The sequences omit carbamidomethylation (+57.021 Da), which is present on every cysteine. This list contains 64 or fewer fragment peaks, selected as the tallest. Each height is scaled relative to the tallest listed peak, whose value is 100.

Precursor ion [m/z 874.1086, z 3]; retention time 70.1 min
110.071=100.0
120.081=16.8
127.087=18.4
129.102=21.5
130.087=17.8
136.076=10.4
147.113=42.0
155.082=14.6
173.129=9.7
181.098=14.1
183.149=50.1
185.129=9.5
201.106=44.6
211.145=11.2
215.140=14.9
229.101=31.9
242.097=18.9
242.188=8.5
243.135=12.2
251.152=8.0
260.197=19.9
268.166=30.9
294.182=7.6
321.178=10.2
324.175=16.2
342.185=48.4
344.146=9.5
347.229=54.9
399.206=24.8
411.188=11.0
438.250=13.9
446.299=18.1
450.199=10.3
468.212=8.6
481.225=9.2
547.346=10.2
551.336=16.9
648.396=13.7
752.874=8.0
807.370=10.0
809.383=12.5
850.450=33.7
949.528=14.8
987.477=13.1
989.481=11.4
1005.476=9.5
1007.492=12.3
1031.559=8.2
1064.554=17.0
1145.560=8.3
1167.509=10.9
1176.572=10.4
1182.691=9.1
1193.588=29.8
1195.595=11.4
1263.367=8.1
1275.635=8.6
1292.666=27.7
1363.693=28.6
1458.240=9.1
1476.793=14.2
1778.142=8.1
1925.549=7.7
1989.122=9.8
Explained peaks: 110.071 immonium H, 127.087 int(GP-CO), 129.102 y1-H2O, 130.087 y1-NH3, 147.113 y1, 155.082 int(GP), 183.149 int(PI-CO), 185.129 int(LA), 201.106 a2, 211.145 int(PI), 215.140 y4-NH3++, 229.101 b2, 242.188 y2-H2O, 251.152 int(HL), 260.197 y2, 268.166 int(PIG), 324.175 b3-H2O, 342.185 b3, 344.146 int(VED), 347.229 y3, 399.206 b4, 411.188 int(PPSE), 446.299 y4, 547.346 y5, 648.396 y6, 809.383 b8, 850.450 y8, 949.528 y9, 989.481 b10-H2O, 1007.492 b10, 1064.554 y10, 1176.572 y11-NH3, 1193.588 y11, 1275.635 y12-NH3, 1292.666 y12, 1363.693 y13, 1476.793 y14
Potential peptides:
1. MPIGPPSEPTHLAVEDVSDTTVSLK 99%
PTMs: none; Molecular formula: C114H186N28O40S; Calculated mass: 2619.3102 Da; Protein match: Myosin-binding protein C, cardiac-type (MYBPC3, Q14896); Species: Homo sapiens; Precursor neutral mass: 2619.304 Da; Order not shown by the fragments: M1-P2, P5-E8, P9-T10, S18-D19

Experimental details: Material from Homo sapiens was analysed. Sample conditions: clinical group: histologically normal; time: adult; material: heart; extract: basic reversed-phase peptide fractionation; method: basic reversed-phase fractionation, LTQ Orbitrap Elite; fraction: 12. Fragmentation method: HCD.